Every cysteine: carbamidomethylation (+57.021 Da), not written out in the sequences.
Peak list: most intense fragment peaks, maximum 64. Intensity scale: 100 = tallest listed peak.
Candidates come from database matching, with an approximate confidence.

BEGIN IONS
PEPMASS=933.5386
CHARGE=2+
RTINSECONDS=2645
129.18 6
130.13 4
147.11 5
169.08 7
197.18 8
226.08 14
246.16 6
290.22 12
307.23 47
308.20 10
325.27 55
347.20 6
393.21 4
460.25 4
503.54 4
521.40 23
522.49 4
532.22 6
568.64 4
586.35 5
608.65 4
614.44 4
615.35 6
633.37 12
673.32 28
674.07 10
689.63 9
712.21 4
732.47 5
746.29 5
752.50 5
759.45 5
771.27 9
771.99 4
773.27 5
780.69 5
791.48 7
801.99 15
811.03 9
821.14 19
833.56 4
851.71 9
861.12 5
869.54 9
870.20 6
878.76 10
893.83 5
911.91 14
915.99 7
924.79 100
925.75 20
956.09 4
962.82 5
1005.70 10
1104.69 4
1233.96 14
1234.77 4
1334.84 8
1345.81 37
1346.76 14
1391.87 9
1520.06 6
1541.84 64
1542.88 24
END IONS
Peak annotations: 129.18 [y1-H2O], 147.11 [y1], 226.08 [b2], 246.16 [y2], 307.23 [b3-H2O], 325.27 [b3], 347.20 [y3], 521.40 [b5], 522.49 [b5+i], 532.22 [y5], 615.35 [y6-H2O], 633.37 [y6], 673.32 [y14^2], 732.47 [y7], 801.99 [b17-H2O^2], 811.03 [b17^2], 821.14 [y17^2], 833.56 [y8], 851.71 [b18-H2O^2], 869.54 [y18^2], 924.79 [precursor-H2O^2], 1005.70 [y10], 1104.69 [y11], 1233.96 [b13], 1234.77 [b13+i], 1334.84 [b14], 1345.81 [y14], 1346.76 [y14+i], 1391.87 [b15], 1520.06 [b16], 1541.84 [y16], 1542.88 [y16+i]
Leading candidate: KPVPVPSGVTATVTGQTVK (very high)
Modifications: none
Elemental formula: C83H144N22O26
Theoretical neutral mass: 1865.0622 Da
Error: +0.2 ppm
Bonds covered: 14 of 18
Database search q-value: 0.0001
Protein match: Large ribosomal subunit protein uL6 (rplF, A9W4S5)
Species: Methylorubrum extorquens
Stretches of unproven order: P4-V5, P6-G8, T10-A11

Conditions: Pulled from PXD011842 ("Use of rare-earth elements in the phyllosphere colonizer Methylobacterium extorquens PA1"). Derived from Methylorubrum extorquens PA1. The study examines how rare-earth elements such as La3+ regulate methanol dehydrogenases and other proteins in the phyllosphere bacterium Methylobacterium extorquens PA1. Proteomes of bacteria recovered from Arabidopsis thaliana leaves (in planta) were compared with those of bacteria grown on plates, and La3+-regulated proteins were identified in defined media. Experimental condition: strain: PA1; material: bacterial cells. The enzyme used for digestion was trypsin. The instrument was Orbitrap Fusion, and the fragmentation method was HCD. Low-resolution MS/MS; allow 0.5 m/z on fragment masses.